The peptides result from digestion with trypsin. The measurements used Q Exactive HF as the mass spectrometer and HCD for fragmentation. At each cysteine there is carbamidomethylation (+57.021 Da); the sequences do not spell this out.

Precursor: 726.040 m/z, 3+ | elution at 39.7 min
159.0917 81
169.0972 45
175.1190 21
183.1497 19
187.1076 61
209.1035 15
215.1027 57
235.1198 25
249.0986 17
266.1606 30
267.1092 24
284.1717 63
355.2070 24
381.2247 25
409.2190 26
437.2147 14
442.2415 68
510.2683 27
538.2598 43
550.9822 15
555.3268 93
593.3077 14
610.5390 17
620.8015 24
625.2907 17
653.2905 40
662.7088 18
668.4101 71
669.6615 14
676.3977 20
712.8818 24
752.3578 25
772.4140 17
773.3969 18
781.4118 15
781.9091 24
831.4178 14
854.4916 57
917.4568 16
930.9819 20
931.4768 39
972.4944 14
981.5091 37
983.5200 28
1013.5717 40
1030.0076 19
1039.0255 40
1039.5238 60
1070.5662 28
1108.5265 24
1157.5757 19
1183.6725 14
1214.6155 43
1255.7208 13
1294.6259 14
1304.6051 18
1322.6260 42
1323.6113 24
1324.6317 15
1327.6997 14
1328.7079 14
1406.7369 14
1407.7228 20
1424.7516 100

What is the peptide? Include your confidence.
1) VDTGLEHPIGSSEWLLSAHK (very strong)

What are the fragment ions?
| m/z | ion |
|---|---|
| 1424.7516 | y13 |
| 555.3268 | y5 |
| 159.0917 | immonium W |
| 668.4101 | y6 |
| 442.2415 | y4 |
| 284.1717 | y2 |
| 187.1076 | a2 |
| 1039.5238 | y19^2 isotope |
| 854.4916 | y7 |
| 215.1027 | b2 |
| 1214.6155 | y11 |
| 1322.6260 | b13 |
| 1039.0255 | y19^2 |
| 931.4768 | y17^2 isotope |
| 981.5091 | y18^2 |
| 266.1606 | y2-18 |
| 1070.5662 | y9 |
| 983.5200 | y8 |
| 510.2683 | b10^2 |
| 409.2190 | internal LSAH |
| 235.1198 | internal HP |
| 752.3578 | b7 |
| 355.2070 | y3 |
| 267.1092 | internal EH |
| 712.8818 | y13^2 |
| 781.9091 | y14^2 isotope |
| 930.9819 | y17^2 |
| 1407.7228 | y13-17 |
| 1030.0076 | y19-18^2 |
| 1304.6051 | b13-18 |
| 249.0986 | internal EH-18 |
| 772.4140 | y14-18^2 |
| 781.4118 | y14^2 |
| 209.1035 | internal AH |
| 1328.7079 | y12 isotope |
| 1406.7369 | y13-18 |
| 437.2147 | internal GLEH |
| 1294.6259 | a13 |
| 972.4944 | y18-18^2 |
| 1327.6997 | y12 |

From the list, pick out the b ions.
b2, b7, b10 and b13.

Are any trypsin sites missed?
None present.

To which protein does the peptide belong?
Serine/threonine-protein kinase SMG1 (SMG1, Q96Q15), residues 3358 to 3377.